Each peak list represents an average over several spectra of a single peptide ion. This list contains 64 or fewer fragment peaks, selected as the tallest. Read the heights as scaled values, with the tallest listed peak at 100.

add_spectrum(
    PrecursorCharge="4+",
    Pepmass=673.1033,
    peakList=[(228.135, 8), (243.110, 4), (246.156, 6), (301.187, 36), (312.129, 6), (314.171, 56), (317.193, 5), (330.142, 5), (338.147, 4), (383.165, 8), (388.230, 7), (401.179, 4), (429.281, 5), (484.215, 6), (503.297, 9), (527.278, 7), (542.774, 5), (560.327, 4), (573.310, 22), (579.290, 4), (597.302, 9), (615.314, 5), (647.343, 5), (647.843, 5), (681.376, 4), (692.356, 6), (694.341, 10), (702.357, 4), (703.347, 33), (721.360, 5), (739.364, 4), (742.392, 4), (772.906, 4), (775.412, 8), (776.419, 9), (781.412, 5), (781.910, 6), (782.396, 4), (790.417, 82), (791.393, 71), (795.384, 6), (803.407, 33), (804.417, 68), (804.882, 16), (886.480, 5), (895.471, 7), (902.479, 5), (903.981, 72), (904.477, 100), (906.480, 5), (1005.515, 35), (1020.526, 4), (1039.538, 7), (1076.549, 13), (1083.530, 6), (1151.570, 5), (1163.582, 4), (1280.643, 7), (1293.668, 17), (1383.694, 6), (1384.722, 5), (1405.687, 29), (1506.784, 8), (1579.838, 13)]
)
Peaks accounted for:
| m/z | ion |
|---|---|
| 301.187 | y3 |
| 429.281 | y4 |
| 560.327 | y5 |
| 902.479 | y8 |
| 1039.538 | y9 |
| 1383.694 | y13 |
| 692.356 | y13^2 |
| 1579.838 | y15 |
| 790.417 | y15^2 |
| 527.278 | y15^3 |
| 903.981 | y17^2 |
| 781.412 | y15-H2O^2 |
| 781.910 | y15-NH3^2 |
| 895.471 | y17-NH3^2 |
| 904.477 | y17^2 isotope |
Candidate: PGNTLPM(ox)RNIPVGSTVHNVEMKPGK (prob. 0.85); something unlisted (prob. 0.15)
Modifications: oxidation on M7
Molecular formula: C115H193N35O35S2
Share of listed intensity explained: 37%
Cleavages seen: 8 of 24

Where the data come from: Source species: Escherichia coli. The data were collected using HCD fragmentation.